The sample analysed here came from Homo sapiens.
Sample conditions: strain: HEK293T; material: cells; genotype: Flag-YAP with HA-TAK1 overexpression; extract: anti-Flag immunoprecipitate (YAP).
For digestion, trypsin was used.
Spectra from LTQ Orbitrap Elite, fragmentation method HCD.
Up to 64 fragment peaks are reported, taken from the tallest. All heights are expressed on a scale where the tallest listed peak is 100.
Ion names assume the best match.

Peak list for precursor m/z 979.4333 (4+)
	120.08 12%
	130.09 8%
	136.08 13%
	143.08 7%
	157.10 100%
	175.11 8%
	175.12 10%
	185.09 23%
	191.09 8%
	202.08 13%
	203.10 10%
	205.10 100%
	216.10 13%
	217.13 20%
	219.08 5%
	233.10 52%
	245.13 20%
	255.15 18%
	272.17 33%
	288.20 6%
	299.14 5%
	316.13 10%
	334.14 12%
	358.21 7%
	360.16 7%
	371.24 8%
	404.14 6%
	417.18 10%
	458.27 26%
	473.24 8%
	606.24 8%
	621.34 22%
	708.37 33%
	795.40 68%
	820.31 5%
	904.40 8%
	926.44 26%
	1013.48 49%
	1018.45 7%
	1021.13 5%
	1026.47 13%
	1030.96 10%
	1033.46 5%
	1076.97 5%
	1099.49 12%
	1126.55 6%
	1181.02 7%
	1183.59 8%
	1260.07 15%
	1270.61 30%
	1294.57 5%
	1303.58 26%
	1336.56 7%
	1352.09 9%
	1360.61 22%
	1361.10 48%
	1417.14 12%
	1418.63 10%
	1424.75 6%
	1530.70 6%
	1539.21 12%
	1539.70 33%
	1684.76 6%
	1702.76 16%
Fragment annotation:
175.12: y1 +R
272.17: y2 +P
371.24: y3 +V
458.27: y4 +S
621.34: y5 +Y
708.37: y6 +S
795.40: y7 +S
926.44: y8 +M
1013.48: y9 +S
1126.55: y10 +L
1183.59: y11 +G
1270.61: y12 +S
1702.76: y16
1030.96: y19++ +SRD
1099.49: y20++ +H
1181.02: y21++ +Y
1260.07: y23++ +GT
1303.58: y24++ +S
1360.61: y25++ +N
1417.14: y26++ +L
1539.21: y28++ +PF
1026.47: y28+++
233.10: b2 +TM
334.14: b3 +T
255.15: y2-NH3
1684.76: y16-H2O
1294.57: y24-H2O++
1352.09: y25-NH3++
1530.70: y28-NH3++
316.13: b3-H2O
417.18: b4-H2O
820.31: b8-H2O
205.10: a2
175.11: internal TT-CO
185.09: internal TT-H2O
191.09: internal SM-CO
202.08: internal NS
203.10: internal TT
216.10: internal TN
217.13: internal PF-CO
219.08: internal SM
245.13: internal PF
358.21: internal PFL
360.16: internal DPF
473.24: internal DPFL
120.08: imm(F)
136.08: imm(Y)
1539.70: y28++ M+1
Candidate peptides: {"TMTTNSSDPFLNSGTYHSRDESTDSGLSMSSYSVPR": 0.99}
Molecular formula: C161H248N46O64S2
Calculated mass: 3913.7007 Da
Precursor error: +0.9 ppm
Intensity explained: 79%
Bonds covered: 23 of 35
Species: Homo sapiens
Stretches of unproven order: T1-M2, T4-D8, P9-F10, G14-T15, S18-D20, E21-D24